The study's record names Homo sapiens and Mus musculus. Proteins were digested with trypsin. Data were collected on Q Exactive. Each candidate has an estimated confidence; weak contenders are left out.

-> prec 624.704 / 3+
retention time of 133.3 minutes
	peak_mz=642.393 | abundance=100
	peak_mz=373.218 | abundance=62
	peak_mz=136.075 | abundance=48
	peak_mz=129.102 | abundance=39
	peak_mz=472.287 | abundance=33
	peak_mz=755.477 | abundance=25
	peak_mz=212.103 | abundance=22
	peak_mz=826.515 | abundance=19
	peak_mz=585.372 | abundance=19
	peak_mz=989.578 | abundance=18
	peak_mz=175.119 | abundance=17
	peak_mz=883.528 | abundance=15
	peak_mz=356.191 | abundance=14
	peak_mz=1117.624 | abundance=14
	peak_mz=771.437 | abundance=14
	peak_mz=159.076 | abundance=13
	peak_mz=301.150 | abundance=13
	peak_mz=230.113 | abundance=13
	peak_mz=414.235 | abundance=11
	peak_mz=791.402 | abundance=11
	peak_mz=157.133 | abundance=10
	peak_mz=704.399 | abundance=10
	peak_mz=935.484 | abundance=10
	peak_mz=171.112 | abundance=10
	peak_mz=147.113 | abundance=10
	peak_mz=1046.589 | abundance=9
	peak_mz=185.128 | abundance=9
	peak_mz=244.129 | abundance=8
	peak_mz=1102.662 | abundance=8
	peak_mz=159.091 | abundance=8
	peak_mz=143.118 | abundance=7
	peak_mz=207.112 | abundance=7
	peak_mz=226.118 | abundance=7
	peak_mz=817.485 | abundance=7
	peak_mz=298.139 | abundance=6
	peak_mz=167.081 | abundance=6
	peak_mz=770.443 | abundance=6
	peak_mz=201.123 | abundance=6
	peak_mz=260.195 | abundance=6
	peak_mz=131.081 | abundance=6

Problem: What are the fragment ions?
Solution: y(1) +R 175.12, y(3) +PT 373.22, y(4) +V 472.29, y(5) +L 585.37, y(6) +G 642.39, y(7) +L 755.48, y(8) +A 826.52, y(9) +Y 989.58, y(10) +L 1102.66, b(2) +AS 159.08, b(3) +A 230.11, b(4) +A 301.15, b(5) +L 414.24, b(8) +LDK 770.44, b(9) +L 883.53, b(10) +Y 1046.59, b(11) +A 1117.62, y(3)-NH3 356.19, b(3)-H2O 212.10, a(2) 131.08, int LG-CO 143.12, int AL-CO 157.13, int LG 171.11, int AL 185.13, int DK 244.13, Y immonium 136.08

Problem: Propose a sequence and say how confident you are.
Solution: ASAALLDKLYALGLVPTR [99%]

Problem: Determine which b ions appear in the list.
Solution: b2, b3, b4, b5, b8, b9, b10 and b11.

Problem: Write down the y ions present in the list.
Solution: y1, y3, y4, y5, y6, y7, y8, y9 and y10.